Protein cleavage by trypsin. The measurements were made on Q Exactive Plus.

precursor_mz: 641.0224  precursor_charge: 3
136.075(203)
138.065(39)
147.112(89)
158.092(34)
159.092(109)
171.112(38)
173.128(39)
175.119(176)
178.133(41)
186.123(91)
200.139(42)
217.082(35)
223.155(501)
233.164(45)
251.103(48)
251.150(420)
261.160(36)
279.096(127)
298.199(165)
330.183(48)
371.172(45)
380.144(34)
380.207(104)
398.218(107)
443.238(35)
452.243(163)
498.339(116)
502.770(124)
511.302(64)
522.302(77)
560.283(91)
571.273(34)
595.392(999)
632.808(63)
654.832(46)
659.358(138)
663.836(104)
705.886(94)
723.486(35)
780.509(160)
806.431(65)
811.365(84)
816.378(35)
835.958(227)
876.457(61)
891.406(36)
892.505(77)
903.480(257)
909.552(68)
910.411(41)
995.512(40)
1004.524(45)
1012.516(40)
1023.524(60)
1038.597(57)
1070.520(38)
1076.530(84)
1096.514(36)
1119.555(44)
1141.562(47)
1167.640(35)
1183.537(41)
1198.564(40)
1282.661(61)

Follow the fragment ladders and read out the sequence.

From precursor m/z 641.0224 and charge 3+, the neutral mass comes to 1920.045 Da.

y ions in order from the C-terminus, measured from water plus a proton (19.018):
y1 175.119: +156.101 = R
y(n) 498.339: +323.220 = a gap, left open
y(n) 595.392: +97.053 = P
y(n) 723.486: +128.094 = K
y(n) 780.509: +57.023 = G
y(n) 909.552: +129.043 = E
y(n) 1038.597: +129.045 = E
y(n) 1167.640: +129.043 = E
y(n) 1282.661: +115.021 = D
Delta (MH+ - last y): 638.39 = a gap, left open

b ions read from the N-terminal end; the starting point is a proton (1.007):
b2 251.150: +250.143 = possibly H + L/I (order not shown)
b3 398.218: +147.068 = F
b4 511.302: +113.084 = L/I
b(n) 1012.516: +501.214 = a gap, left open
b(n) 1141.562: +129.046 = E
b(n) 1198.564: +57.002 = G

The complement of y 1282.661 lies 128.10 from b 511.302: K

Result: (250.143 Da)FLKDEEEGKP(323.220 Da)R, incomplete where a mass is shown. Read L as L or I.

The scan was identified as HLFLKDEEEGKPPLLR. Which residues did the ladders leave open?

HL accounts for the 250.143 gap (calc. 250.143).
PLL accounts for the 323.220 gap (calc. 323.221).
Total: 1920.047 Da calculated, 1920.045 Da from the precursor.

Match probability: 99%
Labelled peaks:
- y1-NH3, 158.092
- y1, 175.119
- internal-GK, 186.123
- a2, 223.155
- internal-LF-CO, 233.164
- b2, 251.150
- internal-LF, 261.160
- y5 2+, 298.199
- b3-H2O, 380.207
- b3, 398.218
- y4, 498.339
- b4, 511.302
- b9 2+, 571.273
- y5, 595.392
- b11-H2O 2+, 654.832
- b11 2+, 663.836
- y12 2+, 705.886
- y6, 723.486
- y7, 780.509
- y14 2+, 835.958
- y15 2+, 892.505
- y8, 909.552
- b8, 1012.516
- y9, 1038.597
- b9, 1141.562
- y10, 1167.640
- b10, 1198.564
- y11, 1282.661